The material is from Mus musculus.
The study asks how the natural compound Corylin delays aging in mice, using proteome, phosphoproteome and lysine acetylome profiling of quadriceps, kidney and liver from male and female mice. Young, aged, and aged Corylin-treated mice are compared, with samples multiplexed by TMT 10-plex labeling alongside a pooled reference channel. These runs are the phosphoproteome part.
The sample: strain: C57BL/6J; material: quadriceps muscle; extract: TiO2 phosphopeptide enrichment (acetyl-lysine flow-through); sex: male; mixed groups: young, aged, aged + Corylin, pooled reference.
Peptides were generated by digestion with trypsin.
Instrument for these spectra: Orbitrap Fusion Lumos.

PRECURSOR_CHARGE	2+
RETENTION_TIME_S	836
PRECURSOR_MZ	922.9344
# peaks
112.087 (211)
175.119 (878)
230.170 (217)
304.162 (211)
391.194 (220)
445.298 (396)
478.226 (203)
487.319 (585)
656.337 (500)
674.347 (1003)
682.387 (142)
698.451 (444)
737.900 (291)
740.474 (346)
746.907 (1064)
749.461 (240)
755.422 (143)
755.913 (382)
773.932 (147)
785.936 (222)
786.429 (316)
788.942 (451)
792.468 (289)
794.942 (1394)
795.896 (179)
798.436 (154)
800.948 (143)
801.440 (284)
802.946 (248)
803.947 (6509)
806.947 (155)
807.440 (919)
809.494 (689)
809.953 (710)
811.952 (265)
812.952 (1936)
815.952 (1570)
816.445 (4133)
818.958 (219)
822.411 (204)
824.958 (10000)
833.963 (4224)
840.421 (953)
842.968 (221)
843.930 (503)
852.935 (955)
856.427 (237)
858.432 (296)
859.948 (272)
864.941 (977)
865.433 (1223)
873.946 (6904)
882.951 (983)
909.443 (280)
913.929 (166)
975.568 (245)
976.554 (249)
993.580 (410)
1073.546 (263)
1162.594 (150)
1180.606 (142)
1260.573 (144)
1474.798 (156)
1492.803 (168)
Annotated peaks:
112.09 → R-NH3 immonium
175.12 → y(1)
230.17 → tag ion
304.16 → y(2)
391.19 → y(3)
478.23 → y(4)
487.32 → b(2)
656.34 → y(6)-H2O
674.35 → y(6)
740.47 → b(4)
809.49 → b(5)-H3PO4
840.42 → y(8)-H3PO4
873.95 → prec-H3PO4 2+
913.93 → prec-H2O 2+
1073.55 → b(7)-H3PO4
1260.57 → y(11)-H3PO4
Match: (tmt)-TRPRS(ph)PS(ph)PVSSER
Confidence: 98%
Close rivals: none
PTMs: a TMT 6/10/11-plex tag on the N-terminus, phosphorylation on S5 and phosphorylation on S7 | Error: -0.2 ppm | Intensity explained: 23% | From protein: Titin (Ttn, A2ASS6) | Position in protein: 34103-34115 | Measured neutral mass: 1843.854 Da